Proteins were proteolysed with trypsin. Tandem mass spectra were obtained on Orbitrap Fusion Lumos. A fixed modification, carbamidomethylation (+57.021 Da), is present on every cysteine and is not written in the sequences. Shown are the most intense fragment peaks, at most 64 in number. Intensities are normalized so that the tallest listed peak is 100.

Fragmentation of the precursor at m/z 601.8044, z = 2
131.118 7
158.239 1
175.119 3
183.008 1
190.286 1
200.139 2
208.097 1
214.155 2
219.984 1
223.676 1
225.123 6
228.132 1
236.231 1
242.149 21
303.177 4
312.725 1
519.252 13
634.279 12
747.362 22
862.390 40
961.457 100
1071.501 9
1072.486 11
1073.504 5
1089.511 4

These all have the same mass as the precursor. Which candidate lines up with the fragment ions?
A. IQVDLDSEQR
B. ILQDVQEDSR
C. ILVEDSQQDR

Choice A (IQVDLDSEQR).

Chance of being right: 0.99
Peak assignments: [(175.119, "y1"), (200.139, "int QV-CO"), (214.155, "a2"), (225.123, "b2-NH3"), (228.132, "int QV"), (242.149, "b2"), (303.177, "y2"), (519.252, "y4"), (634.279, "y5"), (747.362, "y6"), (862.390, "y7"), (961.457, "y8"), (1071.501, "y9-H2O"), (1072.486, "y9-NH3"), (1089.511, "y9")]